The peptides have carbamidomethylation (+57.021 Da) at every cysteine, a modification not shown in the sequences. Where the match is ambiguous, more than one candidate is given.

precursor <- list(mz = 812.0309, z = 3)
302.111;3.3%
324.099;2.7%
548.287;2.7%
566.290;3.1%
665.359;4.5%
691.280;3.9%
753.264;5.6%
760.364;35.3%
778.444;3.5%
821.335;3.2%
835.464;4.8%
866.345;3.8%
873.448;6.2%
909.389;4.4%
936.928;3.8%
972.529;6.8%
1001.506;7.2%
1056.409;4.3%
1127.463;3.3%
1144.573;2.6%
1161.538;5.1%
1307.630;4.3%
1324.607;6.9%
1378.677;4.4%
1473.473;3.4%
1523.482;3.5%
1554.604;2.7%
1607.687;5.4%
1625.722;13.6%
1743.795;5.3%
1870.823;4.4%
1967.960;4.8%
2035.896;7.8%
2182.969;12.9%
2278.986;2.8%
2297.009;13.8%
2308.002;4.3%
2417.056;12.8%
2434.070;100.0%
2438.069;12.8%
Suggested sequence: HNFYESYDAYGDHGLVYIDR
Probability correct: 0.99
Modifications: none
Elemental formula: C111H148N28O35
Theoretical neutral mass: 2433.0662 Da
Cleavages seen: 13 of 19
Residues whose order the peaks leave open: S6-D8, G11-D12, Y17-R20
Annotated peaks: y4 at 566.29, y5 at 665.36, y6 at 778.44, y7 at 835.46, y8 at 972.53, y10 at 1144.57, y11 at 1307.63, y12 at 1378.68, y15 at 1743.80, y16^2 at 936.93, y17 at 2035.90, y18 at 2182.97, y19 at 2297.01, b5 at 691.28, b8 at 1056.41, b9 at 1127.46, y4-18 at 548.29, y19-18 at 2278.99, precursor at 2434.07

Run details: The proteins were cleaved with trypsin. The instrument was timsTOF Pro.